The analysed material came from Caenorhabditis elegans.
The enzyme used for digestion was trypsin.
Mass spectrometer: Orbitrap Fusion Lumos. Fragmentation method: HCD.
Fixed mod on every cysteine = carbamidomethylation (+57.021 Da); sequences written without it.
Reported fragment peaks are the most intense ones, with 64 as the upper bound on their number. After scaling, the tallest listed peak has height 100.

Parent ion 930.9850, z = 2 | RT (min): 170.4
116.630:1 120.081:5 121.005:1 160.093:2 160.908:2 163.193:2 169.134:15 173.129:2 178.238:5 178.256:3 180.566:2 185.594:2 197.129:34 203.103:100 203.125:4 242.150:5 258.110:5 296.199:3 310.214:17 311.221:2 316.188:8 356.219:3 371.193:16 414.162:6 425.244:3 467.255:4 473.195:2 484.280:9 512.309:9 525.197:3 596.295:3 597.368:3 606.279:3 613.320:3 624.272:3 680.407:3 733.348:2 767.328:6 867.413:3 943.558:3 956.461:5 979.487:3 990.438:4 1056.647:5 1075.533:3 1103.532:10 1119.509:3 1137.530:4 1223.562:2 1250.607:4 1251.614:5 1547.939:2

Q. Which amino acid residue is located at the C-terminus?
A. The residue is serine (S).

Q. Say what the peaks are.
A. 203.103 -> y(2)+, 197.129 -> internal VP, 310.214 -> internal PVI, 371.193 -> b(3)+, 169.134 -> internal VP-CO, 1103.532 -> b(9)+, 484.280 -> b(4)+, 512.309 -> y(5)+, 316.188 -> y(3)+, 120.081 -> imm F, 956.461 -> b(8)+, 1251.614 -> b(10)+ isotope, 258.110 -> internal QE, 242.150 -> b(2)+, 1250.607 -> b(10)+, 467.255 -> b(4)-NH3+, 525.197 -> internal DDFF, 1075.533 -> a(9)+, 597.368 -> b(5)+, 296.199 -> internal VPV, 356.219 -> internal EIL

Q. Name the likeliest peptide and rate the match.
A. IQEILEDDFFVPVIPS, 0.99

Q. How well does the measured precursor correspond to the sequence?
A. The expected m/z is 930.9851, making the error -0.1 ppm.